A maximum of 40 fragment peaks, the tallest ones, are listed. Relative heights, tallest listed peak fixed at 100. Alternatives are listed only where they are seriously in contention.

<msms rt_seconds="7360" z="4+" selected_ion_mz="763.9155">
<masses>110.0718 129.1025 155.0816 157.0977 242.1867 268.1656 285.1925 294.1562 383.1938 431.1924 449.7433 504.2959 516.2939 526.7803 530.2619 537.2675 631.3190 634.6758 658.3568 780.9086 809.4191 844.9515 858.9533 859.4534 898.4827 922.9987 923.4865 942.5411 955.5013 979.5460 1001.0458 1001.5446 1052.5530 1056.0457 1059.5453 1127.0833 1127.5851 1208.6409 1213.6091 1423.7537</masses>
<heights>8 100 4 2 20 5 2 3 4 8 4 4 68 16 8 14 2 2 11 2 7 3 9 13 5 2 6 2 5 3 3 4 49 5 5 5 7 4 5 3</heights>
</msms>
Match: [+43.0058]-LKPGFEVKPSELEPLHGVPGPGLDPFPR (very likely, 90%)
PTMs: carbamylation on the N-terminus
Formula: C142H218N36O39
Calculated monoisotopic mass: 3051.6182 Da
Matched intensity: 81%
Protein match: Atrophin-1 (ATN1, P54259)
Taxon: Homo sapiens
Observed mass: 3051.633 Da
Interpreted peaks:
ion	m/z
imm. H	110.0718
a1	129.1025
int. PG	155.0816
b1	157.0977
b2-NH3	268.1656
b2	285.1925
int. HGV	294.1562
int. PGLD	383.1938
int. PGFE	431.1924
y8++	449.7433
int. PLHGV	504.2959
y4	516.2939
y10++	526.7803
int. PGFEV	530.2619
int. PGPGLD	537.2675
y5	631.3190
b17+++	634.6758
int. PGFEVK	658.3568
y8	898.4827
b16++	922.9987
y26+++	923.4865
b8	942.5411
y9	955.5013
b18++	1001.0458
b18++ isotope	1001.5446
y10	1052.5530
y20++	1056.0457
y12	1208.6409

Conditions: Sample origin: Homo sapiens. Conditions of this sample: strain: U2OS; material: cells; method: Q Exactive HF. The proteins were cleaved with trypsin. Which fragmentation method? HCD.